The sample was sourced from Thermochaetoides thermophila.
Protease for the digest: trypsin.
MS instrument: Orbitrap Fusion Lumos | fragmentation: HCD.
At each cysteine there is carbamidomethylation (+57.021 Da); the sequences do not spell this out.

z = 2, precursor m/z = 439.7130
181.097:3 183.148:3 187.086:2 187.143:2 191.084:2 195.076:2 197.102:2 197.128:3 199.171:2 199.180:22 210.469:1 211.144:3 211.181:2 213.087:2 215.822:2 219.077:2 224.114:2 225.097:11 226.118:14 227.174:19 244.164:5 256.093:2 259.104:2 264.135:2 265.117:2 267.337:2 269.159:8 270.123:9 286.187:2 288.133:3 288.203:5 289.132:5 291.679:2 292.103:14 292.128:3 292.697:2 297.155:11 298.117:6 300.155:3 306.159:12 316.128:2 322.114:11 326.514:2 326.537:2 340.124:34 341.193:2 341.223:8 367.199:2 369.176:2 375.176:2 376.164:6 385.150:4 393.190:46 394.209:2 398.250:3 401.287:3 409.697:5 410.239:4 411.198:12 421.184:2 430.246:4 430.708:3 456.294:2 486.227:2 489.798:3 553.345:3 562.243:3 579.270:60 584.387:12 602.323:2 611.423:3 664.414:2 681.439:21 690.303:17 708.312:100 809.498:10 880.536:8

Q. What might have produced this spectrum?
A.
- GIEWSMR (prob. 0.99)

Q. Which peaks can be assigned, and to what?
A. internal SM-CO at 191.08 | internal SM at 219.08 | internal EW-CO at 288.13 | y2-NH3 at 289.13 | internal EW-H2O at 298.12 | b3 at 300.16 | y2 at 306.16 | internal EW at 316.13 | y3-H2O at 375.18 | y3-NH3 at 376.16 | y3 at 393.19 | y6++ at 411.20 | prec-H2O++ at 430.71 | y4-NH3 at 562.24 | y4 at 579.27 | y5-H2O at 690.30 | y5 at 708.31

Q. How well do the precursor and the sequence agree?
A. Against the calculated m/z of 439.7131, the error is -0.2 ppm.

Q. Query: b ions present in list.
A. b3.

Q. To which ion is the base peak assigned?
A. Ion: y5. m/z: 708.312. Corresponds to the last 5 residues (EWSMR), charge 1+.